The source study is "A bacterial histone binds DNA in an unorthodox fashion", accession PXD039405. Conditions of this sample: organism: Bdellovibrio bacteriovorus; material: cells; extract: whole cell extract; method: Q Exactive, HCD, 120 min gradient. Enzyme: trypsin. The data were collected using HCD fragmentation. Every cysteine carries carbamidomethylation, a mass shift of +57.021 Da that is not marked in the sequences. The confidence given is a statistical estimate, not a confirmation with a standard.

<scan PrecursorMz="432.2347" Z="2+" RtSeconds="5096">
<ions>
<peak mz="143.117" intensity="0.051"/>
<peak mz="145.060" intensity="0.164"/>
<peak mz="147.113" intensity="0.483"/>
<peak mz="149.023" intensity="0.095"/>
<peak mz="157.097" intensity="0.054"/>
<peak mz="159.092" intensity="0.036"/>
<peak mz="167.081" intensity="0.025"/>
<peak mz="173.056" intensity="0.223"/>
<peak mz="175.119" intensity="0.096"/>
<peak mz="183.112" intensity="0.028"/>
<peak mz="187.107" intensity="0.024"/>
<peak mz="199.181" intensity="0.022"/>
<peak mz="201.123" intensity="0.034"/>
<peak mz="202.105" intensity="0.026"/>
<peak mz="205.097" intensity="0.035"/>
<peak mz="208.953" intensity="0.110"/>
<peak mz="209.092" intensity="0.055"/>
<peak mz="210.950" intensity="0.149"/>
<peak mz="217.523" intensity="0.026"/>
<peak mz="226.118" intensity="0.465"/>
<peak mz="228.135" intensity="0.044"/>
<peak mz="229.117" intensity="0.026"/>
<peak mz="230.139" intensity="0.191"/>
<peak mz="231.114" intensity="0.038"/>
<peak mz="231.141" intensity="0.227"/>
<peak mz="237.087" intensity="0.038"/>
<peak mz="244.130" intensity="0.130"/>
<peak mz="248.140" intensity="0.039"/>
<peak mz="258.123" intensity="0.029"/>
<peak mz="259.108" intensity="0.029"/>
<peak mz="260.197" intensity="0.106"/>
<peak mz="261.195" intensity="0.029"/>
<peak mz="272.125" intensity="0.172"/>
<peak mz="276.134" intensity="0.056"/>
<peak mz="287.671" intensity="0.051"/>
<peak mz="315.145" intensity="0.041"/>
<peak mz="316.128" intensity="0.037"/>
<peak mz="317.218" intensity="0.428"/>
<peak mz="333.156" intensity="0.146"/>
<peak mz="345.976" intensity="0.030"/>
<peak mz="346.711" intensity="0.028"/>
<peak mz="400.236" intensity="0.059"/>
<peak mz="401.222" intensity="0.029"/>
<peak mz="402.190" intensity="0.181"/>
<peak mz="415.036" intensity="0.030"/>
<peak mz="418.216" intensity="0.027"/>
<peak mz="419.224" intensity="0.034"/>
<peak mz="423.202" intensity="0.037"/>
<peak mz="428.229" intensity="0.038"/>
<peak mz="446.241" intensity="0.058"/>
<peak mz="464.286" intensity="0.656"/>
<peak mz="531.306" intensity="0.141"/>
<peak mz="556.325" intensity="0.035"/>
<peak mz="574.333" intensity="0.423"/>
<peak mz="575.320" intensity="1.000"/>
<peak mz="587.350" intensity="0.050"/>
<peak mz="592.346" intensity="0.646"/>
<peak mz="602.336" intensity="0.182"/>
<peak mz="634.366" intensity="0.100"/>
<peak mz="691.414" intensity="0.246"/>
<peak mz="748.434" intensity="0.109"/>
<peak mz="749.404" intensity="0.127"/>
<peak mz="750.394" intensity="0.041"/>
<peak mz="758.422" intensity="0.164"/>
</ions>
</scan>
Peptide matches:
- DGVQFGLK (0.99)
Modified residues: none
Formula: C39H62N10O12
Monoisotopic mass: 862.4549 Da
Bonds covered: 7 of 7
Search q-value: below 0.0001
Identified fragments: 145.060 (a2); 147.113 (y1); 157.097 (internal GV); 173.056 (b2); 205.097 (internal FG); 228.135 (internal VQ); 244.130 (a3); 248.140 (internal QF-28); 260.197 (y2); 272.125 (b3); 276.134 (internal QF); 317.218 (y3); 333.156 (internal QFG); 446.241 (internal QFGL); 464.286 (y4); 575.320 (y5-17); 592.346 (y5); 691.414 (y6); 748.434 (y7)